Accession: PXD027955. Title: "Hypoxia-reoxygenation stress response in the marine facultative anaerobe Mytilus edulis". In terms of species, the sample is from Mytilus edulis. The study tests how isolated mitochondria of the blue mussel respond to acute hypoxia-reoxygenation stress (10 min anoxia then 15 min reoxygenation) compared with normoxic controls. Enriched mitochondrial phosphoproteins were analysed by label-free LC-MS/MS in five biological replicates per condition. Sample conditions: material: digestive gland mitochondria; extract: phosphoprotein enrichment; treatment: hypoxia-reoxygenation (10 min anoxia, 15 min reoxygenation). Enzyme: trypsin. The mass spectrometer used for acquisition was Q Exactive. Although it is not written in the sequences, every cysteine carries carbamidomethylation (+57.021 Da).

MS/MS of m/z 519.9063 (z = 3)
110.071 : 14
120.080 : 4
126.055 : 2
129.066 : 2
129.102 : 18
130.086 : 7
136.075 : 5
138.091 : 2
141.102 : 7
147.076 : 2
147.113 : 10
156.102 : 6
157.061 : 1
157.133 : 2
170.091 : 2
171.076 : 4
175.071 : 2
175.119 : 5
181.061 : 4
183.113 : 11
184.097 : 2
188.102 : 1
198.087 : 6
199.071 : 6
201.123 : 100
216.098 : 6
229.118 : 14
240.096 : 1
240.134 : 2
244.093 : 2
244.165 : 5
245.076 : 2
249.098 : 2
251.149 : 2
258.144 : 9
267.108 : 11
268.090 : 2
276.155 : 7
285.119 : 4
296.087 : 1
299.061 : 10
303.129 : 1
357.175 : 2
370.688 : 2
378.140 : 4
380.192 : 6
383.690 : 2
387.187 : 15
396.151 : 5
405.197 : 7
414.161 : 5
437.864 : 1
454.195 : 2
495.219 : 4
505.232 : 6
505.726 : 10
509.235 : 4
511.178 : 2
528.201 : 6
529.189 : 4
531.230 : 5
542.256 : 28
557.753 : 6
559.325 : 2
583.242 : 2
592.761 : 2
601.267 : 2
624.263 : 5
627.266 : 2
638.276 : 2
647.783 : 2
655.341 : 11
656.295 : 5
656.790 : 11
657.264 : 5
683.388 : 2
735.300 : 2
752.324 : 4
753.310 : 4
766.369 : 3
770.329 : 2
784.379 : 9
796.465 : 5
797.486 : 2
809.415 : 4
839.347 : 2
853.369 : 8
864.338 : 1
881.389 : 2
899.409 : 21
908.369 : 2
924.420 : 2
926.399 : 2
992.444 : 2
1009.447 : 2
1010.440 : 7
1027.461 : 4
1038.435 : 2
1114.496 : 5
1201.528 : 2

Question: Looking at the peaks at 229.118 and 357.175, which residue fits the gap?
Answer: Gap 128.057: glutamine (Q), residue mass 128.059.

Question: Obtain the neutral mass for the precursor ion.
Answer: Evaluating 3 × (m/z − 1.00728) gives 1556.697 Da.

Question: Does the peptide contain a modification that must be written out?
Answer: No reportable modification.

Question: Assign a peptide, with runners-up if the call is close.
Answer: {"DLQSSQDELHEEK": "99%"}

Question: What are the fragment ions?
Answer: y1 +K at 147.113, y2 +E at 276.155, y3 +E at 405.197, y4 +H at 542.256, y5 +L at 655.341, y6 +E at 784.379, y7 +D at 899.409, y8 +Q at 1027.461, y9 +S at 1114.496, y9^2 at 557.753, y10 +S at 1201.528, y10^2 at 601.267, b2 +DL at 229.118, b3 +Q at 357.175, y1-H2O at 129.102, y1-NH3 at 130.086, y2-H2O at 258.144, y3-H2O at 387.187, y6-H2O at 766.369, y6-H2O^2 at 383.690, y7-H2O at 881.389, y8-H2O at 1009.447, y8-NH3 at 1010.440, y8-H2O^2 at 505.232, y8-NH3^2 at 505.726, y10-NH3^2 at 592.761, y11-H2O^2 at 656.295, y11-NH3^2 at 656.790, a2 at 201.123, int SS-CO at 147.076, int SS-H2O at 157.061, int SS at 175.071, int QS-CO at 188.102, int QS-H2O at 198.087, int QS at 216.098, int QD at 244.093, int DE at 245.076, int HE-H2O at 249.098, int LH at 251.149, int HE at 267.108, int QSS-H2O at 285.119, int QSS at 303.129, int HEE-H2O at 378.140, int ELH at 380.192, int HEE at 396.151, int DELH at 495.219, int ELHE at 509.235, immonium H at 110.071

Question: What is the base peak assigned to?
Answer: The m/z 201.123 peak is a2, meaning the first 2 residues (DL), charge 1+, minus CO.

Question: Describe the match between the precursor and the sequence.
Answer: The theoretical value, m/z 519.9058, yields a relative error of +1.0 ppm.

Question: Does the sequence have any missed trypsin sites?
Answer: None present.